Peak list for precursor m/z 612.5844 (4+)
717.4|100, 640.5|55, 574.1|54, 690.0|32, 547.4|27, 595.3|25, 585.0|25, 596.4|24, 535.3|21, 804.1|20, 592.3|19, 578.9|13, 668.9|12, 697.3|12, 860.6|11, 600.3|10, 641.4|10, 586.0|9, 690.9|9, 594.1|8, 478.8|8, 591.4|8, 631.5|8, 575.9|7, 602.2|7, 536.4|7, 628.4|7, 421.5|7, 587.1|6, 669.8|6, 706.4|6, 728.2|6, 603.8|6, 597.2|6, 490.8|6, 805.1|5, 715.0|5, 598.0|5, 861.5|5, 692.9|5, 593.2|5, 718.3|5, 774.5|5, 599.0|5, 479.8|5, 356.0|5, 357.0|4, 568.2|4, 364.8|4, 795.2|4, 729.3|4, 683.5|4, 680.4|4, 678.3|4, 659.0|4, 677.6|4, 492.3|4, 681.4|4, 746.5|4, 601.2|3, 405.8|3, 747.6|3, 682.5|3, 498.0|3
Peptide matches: {"(cam)-AKDQDILDLVSVLHDPETLLR": "tentative, 50%", "AKDQD(cam)ILDLVSVLHDPETLLR": "doubtful, 5%", "AKD(cam)QDILDLVSVLHDPETLLR": "doubtful, 5%", "AK(cam)DQDILDLVSVLHDPETLLR": "doubtful, 5%"}
The doubt is over which residue is modified.
Observed mass: 2446.308 Da
Peak labels, taking the likeliest candidate: y11++ at 640.5, y15+++ or b15+++ at 574.1, y12++ at 690.0, y9++ at 547.4, b10++ at 585.0, b9++ at 535.3, y14++ at 804.1, b12-H2O++ at 668.9, y15++ or b15++ at 860.6, b8++ at 478.8

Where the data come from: Protein digestion was performed with trypsin. The method of fragmentation was CID. Fragment tolerance: 0.5 m/z.